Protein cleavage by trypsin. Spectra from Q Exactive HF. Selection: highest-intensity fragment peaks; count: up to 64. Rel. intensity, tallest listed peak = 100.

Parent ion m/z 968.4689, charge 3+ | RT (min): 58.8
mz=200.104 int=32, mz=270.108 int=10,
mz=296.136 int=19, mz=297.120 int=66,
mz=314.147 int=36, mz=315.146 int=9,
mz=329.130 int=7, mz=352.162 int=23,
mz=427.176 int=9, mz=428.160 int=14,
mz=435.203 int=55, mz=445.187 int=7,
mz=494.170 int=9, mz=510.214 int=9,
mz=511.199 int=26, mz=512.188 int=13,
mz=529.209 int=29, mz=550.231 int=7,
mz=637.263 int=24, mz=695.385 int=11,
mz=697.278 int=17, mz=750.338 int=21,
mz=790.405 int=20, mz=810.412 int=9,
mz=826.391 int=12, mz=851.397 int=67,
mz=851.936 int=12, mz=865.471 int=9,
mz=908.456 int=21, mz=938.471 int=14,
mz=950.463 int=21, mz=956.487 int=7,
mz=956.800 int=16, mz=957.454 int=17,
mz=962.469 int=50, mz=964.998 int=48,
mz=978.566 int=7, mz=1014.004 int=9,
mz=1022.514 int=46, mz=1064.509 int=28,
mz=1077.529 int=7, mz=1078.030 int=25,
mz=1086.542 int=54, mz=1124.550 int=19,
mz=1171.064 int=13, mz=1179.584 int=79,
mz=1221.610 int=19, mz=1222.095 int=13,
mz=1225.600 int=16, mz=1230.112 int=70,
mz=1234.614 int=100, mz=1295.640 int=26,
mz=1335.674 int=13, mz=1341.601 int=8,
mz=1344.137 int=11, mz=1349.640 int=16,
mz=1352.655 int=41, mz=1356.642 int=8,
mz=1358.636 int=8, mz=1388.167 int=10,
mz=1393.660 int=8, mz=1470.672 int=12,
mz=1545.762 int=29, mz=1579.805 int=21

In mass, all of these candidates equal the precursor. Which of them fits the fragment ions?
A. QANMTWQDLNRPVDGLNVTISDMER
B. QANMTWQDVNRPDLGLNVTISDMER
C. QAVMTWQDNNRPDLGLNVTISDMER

QANMTWQDLNRPVDGLNVTISDMER, labeled A. Ion matches (b and y): 22 for A, 20 for B and 12 for C.

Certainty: 0.99
Explained peaks: b2 = 200.104, b3-H2O = 296.136, b3-NH3 = 297.120, b3 = 314.147, internal WQ = 315.146, b4-H2O = 427.176, b4-NH3 = 428.160, y3 = 435.203, b4 = 445.187, b5-NH3 = 529.209, y4 = 550.231, y5 = 637.263, b14-H2O^2 = 826.391, y7 = 851.397, y16^2 = 908.456, y8 = 950.463, y17-NH3^2 = 956.487, parent-H2O^3 = 962.469, y17^2 = 964.998, y18-NH3^2 = 1014.004, y18^2 = 1022.514, y9 = 1064.509, b19^2 = 1077.529, y19-NH3^2 = 1078.030, y19^2 = 1086.542, y20-NH3^2 = 1171.064, y20^2 = 1179.584, y21^2 = 1230.112, y11 = 1234.614, b11-NH3 = 1341.601, y23-NH3^2 = 1344.137, y12 = 1349.640, y23^2 = 1352.655, b11 = 1358.636, y24^2 = 1388.167, y14 = 1545.762